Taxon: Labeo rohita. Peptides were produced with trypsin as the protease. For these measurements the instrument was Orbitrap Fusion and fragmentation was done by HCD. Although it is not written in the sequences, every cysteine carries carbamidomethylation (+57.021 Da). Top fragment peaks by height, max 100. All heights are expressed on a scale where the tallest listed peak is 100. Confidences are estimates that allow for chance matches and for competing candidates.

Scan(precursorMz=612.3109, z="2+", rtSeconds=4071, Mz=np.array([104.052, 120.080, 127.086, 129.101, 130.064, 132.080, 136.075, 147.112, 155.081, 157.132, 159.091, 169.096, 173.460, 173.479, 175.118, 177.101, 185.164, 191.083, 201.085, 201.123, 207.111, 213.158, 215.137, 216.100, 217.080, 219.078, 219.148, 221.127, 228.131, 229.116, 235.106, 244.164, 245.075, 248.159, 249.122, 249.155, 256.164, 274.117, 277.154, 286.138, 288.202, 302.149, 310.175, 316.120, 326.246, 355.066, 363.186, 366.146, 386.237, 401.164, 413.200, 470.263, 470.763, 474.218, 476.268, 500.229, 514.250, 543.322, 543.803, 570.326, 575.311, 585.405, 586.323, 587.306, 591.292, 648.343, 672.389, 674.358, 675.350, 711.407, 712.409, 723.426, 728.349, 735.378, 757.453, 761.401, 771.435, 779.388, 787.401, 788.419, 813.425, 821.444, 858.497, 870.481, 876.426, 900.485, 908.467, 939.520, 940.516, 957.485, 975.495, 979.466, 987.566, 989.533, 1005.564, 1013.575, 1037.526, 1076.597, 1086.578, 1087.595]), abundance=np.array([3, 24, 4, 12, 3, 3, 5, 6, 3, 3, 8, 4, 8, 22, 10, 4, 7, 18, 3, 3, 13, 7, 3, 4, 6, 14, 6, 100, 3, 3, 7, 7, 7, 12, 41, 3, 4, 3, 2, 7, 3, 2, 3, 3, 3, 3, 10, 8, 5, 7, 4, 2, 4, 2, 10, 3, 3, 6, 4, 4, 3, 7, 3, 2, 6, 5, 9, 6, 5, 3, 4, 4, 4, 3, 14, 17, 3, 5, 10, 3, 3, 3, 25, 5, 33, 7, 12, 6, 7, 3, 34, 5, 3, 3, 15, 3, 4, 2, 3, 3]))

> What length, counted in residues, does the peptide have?
It has 11 residues.

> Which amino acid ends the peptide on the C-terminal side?
The residue is lysine (K).

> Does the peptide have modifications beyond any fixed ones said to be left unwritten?
None to report.

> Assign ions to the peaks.
147.112 = y1 | 248.159 = y2 | 363.186 = y3 | 476.268 = y4 | 591.292 = y5 | 761.401 = y7 | 876.426 = y8 | 975.495 = y9 | 249.122 = b2 | 129.101 = y1-H2O | 957.485 = y9-H2O | 221.127 = a2 | 286.138 = DGL internal | 401.164 = DGLD internal | 120.080 = immonium F

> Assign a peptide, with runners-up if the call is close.
TFVDGLDIDTK (prob. 0.99)

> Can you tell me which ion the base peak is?
The ion a2 accounts for m/z 221.127: the first 2 residues (TF), charge 1+, minus CO.

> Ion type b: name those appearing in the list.
b2.